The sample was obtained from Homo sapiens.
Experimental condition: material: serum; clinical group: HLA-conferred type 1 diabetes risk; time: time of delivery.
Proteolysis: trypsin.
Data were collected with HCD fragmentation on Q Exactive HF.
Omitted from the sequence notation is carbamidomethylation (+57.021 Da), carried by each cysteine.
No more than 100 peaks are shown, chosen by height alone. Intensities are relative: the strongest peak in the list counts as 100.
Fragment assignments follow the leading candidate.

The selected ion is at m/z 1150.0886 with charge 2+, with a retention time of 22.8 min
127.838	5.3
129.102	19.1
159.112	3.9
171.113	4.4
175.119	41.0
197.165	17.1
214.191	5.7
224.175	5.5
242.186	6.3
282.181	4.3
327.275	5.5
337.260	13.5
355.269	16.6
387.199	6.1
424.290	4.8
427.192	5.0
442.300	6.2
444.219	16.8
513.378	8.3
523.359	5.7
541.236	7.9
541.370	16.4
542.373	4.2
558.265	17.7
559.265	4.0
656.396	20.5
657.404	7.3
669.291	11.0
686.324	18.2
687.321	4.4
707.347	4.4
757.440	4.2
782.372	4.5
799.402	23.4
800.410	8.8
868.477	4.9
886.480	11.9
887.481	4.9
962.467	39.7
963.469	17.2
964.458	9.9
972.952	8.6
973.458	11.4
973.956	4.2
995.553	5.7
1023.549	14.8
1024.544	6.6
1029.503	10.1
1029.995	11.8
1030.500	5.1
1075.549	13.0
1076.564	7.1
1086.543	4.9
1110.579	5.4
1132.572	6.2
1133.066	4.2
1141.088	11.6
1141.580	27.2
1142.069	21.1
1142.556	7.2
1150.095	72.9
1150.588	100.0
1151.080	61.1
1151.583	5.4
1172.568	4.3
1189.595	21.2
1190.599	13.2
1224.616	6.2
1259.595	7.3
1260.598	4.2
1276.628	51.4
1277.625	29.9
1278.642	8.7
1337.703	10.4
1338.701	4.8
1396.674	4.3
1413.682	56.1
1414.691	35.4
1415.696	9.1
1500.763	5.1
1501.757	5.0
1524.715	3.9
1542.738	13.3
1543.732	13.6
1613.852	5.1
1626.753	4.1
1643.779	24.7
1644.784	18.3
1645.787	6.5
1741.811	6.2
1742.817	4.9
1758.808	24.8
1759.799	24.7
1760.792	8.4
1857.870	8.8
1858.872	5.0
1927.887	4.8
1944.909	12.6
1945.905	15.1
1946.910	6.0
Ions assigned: y1 +R (175.12); y3 +PD (387.20); y4 +G (444.22); y5 +N (558.27); y6 +Q (686.32); y7 +L (799.40); y8 +Y (962.47); y9 +I (1075.55); y10 +N (1189.60); y11 +S (1276.63); y12 +H (1413.68); y12²⁺ (707.35); y13 +E (1542.74); y14 +T (1643.78); y15 +D (1758.81); y16 +V (1857.87); y17 +S (1944.91); y17²⁺ (972.95); y18²⁺ +I (1029.50); b2 +KL (242.19); b3 +I (355.27); b4 +S (442.30); b5 +V (541.37); b6 +D (656.40); b7 +T (757.44); b8 +E (886.48); b9 +H (1023.55); b10 +S (1110.58); b11 +N (1224.62); b12 +I (1337.70); b13 +Y (1500.76); b14 +L (1613.85); y4-NH3 (427.19); y5-NH3 (541.24); y6-NH3 (669.29); y7-NH3 (782.37); y10-NH3 (1172.57); y11-NH3 (1259.60); y12-NH3 (1396.67); y13-H2O (1524.72); y14-NH3 (1626.75); y17-NH3 (1927.89); y17-NH3²⁺ (964.46); b2-H2O (224.18); b3-H2O (337.26); b4-H2O (424.29); b5-H2O (523.36); b8-H2O (868.48); a2 (214.19); a3 (327.28); a5 (513.38); a9 (995.55); precursor-H2O²⁺ (1141.09); precursor-NH3²⁺ (1141.58); b5 isotope (542.37); y5 isotope (559.27); b6 isotope (657.40); y6 isotope (687.32); y7 isotope (800.41); b8 isotope (887.48); y8 isotope (963.47); y17²⁺ isotope (973.46); y17²⁺ 2nd isotope (973.96); b9 isotope (1024.54); y10 isotope (1190.60); y11-NH3 isotope (1260.60); y11 isotope (1277.63); b12 isotope (1338.70); y12 isotope (1414.69); y12 2nd isotope (1415.70); b13 isotope (1501.76); y13 isotope (1543.73); y14 isotope (1644.78); y14 2nd isotope (1645.79); y15 isotope (1759.80); y15 2nd isotope (1760.79); y16 isotope (1858.87); y17 isotope (1945.91); y17 2nd isotope (1946.91)
Call: KLISVDTEHSNIYLQNGPDR (0.99)
Modifications: none; Monoisotopic mass: 2298.1604 Da; Mass error: +1.0 ppm; Share of listed intensity explained: 72%; Backbone bonds with an ion: 17 of 19